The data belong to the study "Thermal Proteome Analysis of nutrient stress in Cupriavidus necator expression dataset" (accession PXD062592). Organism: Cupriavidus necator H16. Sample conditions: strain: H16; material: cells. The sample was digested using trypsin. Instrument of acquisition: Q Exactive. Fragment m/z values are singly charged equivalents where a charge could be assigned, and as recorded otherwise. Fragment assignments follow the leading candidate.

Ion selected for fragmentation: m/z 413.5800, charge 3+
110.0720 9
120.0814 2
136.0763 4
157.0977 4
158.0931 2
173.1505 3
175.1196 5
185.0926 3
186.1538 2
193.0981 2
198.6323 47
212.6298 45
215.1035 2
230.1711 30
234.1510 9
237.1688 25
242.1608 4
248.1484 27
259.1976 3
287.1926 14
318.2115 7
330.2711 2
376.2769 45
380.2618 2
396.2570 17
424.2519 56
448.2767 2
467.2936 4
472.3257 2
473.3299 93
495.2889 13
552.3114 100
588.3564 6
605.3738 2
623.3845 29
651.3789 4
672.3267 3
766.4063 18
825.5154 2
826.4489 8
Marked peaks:
376.2769: y1
473.3299: y2
237.1688: y2²⁺
588.3564: y3
287.1926: b1
424.2519: b2
212.6298: b2²⁺
495.2889: b3
248.1484: b3²⁺
552.3114: b4
651.3789: b5
766.4063: b6
259.1976: a1
396.2570: a2
467.2936: a3
623.3845: a5
157.0977: internal-GV
215.1035: internal-VD
110.0720: imm H
230.1711: cleaved tag
Ranking:
1. [+229.1629]-GHAGVDPK[+229.1629] (confidence 99%)
Mods: a TMT 6/10/11-plex tag on the N-terminus and a TMT 6/10/11-plex tag on K8 | Elemental formula: C49[13C]8H93N13[15N]2O15 | Matched intensity: 83% | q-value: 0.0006 | Measured neutral mass: 1237.718 Da | Residues the ladder does not order: none